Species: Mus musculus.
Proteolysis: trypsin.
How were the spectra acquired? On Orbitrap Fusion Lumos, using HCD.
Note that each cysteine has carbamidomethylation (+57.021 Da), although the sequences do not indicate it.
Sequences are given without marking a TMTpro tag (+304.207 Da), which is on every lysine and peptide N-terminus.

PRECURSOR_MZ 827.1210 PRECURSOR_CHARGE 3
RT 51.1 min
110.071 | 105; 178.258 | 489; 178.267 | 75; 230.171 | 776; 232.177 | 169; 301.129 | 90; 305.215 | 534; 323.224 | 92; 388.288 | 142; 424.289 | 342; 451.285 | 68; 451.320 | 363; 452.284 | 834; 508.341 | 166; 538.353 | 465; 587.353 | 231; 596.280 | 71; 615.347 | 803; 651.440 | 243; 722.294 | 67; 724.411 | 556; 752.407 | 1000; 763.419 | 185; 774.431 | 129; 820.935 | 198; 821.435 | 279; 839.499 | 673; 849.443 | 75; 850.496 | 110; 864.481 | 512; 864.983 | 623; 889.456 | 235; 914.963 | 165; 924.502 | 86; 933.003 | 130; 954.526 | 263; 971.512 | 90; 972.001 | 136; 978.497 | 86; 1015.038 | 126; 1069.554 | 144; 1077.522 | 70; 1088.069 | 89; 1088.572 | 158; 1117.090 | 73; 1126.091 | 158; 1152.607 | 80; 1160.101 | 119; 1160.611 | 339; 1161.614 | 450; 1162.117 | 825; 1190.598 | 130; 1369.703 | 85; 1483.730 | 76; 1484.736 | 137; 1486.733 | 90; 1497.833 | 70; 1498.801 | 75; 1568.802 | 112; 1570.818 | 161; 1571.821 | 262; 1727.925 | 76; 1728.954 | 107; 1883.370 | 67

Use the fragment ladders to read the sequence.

Precursor (3+) at m/z 827.1210: neutral mass 2478.341 Da.

y series, reading in from the C-terminus, initial value water plus a proton (19.018):
y1 451.320: +432.302 = K(+304.21)
y2 538.353: +87.033 = S
y3 651.440: +113.087 = L/I
y5 839.499: +188.059 = a gap that fits G + M (order open)
y6 954.526: +115.027 = D
y7 1069.554: +115.028 = D
From the final y ion to the whole peptide (MH+): 1409.79 = a stretch of undetermined residues

b ions: N-terminus first, starting mass one proton (1.007):
b1 452.284: +451.277 = F with the terminal +304.21
b2 615.347: +163.063 = Y
b3 752.407: +137.060 = H
b5 978.497: +226.090 = a gap that fits E + P (order open)

Joining the ladders at b 978.497 and y 1069.554: 432.30 = K(+304.21)

These singly charged ions give only part of the sequence: FYH<226.090>KDD<188.059>LSK. I and L are not distinguished.

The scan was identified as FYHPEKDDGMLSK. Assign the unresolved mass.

226.090: PE, 226.095 by calculation
188.059: GM, 188.062 by calculation
The peptide's calculated mass is 2478.340 Da.

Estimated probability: 99%
Ion assignments:
ion	m/z
y1	451.320
y2	538.353
y3	651.440
y5	839.499
y6	954.526
y7	1069.554
y10^2+	864.481
y11^2+	933.003
b1	452.284
b2	615.347
b3	752.407
b5	978.497
b7^2+	763.419
b8^2+	820.935
b10^2+	914.963
b11^2+	971.512
y11-NH3^2+	924.502
a1	424.289
a2	587.353
a3	724.411
internal YH	301.129
internal PEKD	774.431
internal PEKDD	889.456
imm(H)	110.071
tag ion	305.215
b8^2+ isotope	821.435
y10^2+ isotope	864.983